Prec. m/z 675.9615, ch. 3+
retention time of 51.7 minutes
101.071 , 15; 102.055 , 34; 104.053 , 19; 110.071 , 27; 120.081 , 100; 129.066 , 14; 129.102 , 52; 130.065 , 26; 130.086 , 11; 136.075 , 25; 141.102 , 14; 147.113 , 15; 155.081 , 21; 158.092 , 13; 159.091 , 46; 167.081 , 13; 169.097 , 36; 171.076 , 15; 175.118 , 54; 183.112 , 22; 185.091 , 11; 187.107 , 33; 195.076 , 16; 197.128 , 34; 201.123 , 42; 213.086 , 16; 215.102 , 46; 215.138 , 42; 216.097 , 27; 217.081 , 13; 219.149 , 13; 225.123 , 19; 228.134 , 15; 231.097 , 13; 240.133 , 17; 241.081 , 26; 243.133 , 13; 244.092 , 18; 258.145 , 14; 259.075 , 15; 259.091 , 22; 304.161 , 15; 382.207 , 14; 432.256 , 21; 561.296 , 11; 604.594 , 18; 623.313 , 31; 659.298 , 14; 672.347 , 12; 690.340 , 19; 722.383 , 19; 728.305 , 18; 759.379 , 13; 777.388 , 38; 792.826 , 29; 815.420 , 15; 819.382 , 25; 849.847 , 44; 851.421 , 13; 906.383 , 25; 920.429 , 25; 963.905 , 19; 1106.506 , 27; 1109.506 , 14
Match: VDLNEM[Oxidation]SDWTEEEKER (99%)
Modified residues: oxidation on M6
Molecular formula: C83H128N22O35S
Annotated peaks:
y1 +R	175.118
y2 +E	304.161
y3 +K	432.256
y4 +E	561.296
y5 +E	690.340
y6 +E	819.382
y7 +T	920.429
y8 +W	1106.506
y11++ +M[Oxidation]SD	728.305
y12++ +E	792.826
y13++ +N	849.847
y14++ +L	906.383
y14+++	604.594
y15++ +D	963.905
b2 +VD	215.102
y1-NH3	158.092
a2	187.107
immonium E	102.055
immonium M	104.053
immonium W	159.091

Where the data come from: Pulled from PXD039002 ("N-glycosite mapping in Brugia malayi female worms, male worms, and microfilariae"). This one is from Brugia malayi. The sample: material: microfilariae; time: microfilariae; treatment: PNGase F deglycosylation in 18O water; extract: total tryptic peptides (no enrichment). Enzyme used for proteolysis: trypsin. Instrument: Q Exactive (fragmentation by HCD).